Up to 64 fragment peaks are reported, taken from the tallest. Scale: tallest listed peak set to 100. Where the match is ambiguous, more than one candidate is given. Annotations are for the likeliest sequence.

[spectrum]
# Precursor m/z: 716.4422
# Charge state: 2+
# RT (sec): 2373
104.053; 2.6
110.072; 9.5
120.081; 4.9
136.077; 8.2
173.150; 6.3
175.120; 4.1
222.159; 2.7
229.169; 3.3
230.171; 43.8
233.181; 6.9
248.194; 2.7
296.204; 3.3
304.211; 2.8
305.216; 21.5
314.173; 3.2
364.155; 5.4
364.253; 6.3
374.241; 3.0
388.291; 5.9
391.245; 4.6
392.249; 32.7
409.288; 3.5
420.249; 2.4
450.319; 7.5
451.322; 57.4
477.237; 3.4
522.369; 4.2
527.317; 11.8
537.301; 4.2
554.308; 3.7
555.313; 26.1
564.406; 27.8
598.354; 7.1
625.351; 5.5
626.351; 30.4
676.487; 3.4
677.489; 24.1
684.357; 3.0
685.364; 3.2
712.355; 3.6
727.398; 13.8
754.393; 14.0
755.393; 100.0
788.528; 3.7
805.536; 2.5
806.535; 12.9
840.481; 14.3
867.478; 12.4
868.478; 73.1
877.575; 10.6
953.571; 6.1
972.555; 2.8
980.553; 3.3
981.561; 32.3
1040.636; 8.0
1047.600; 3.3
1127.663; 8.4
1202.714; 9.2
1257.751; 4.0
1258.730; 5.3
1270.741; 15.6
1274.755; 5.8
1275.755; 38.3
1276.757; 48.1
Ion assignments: imm(Y) (136.077), intact tag (305.216), internal AEL (314.173), internal YAE (364.155), a1 (364.253), b1 (392.249), y1 (451.322), internal YAEL (477.237), a2 (527.317), b2-H2O (537.301), b2 (555.313), y2 (564.406), a3 (598.354), b3 (626.351), y3 (677.489), a4 (727.398), b4 (755.393), y4-H2O (788.528), y4 (806.535), a5 (840.481), b5 (868.478), y5 (877.575), a6 (953.571), b6 (981.561), y6 (1040.636)
Ranked matches: {"[+304.2071]-SYAELIK[+304.2071]": "secure"}
Mods: a TMTpro tag on the N-terminus and a TMTpro tag on K7
Monoisotopic mass: 1430.8630 Da
Cleavages seen: 6 of 6
Taxon: Mus musculus

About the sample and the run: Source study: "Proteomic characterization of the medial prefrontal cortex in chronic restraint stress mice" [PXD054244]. Sample from Mus musculus. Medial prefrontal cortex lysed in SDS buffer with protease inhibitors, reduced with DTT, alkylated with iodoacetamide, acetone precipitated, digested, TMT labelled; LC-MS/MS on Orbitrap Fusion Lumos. Sample details: material: medial prefrontal cortex. Peptides were produced with trypsin as the protease. Measured on Orbitrap Fusion Lumos.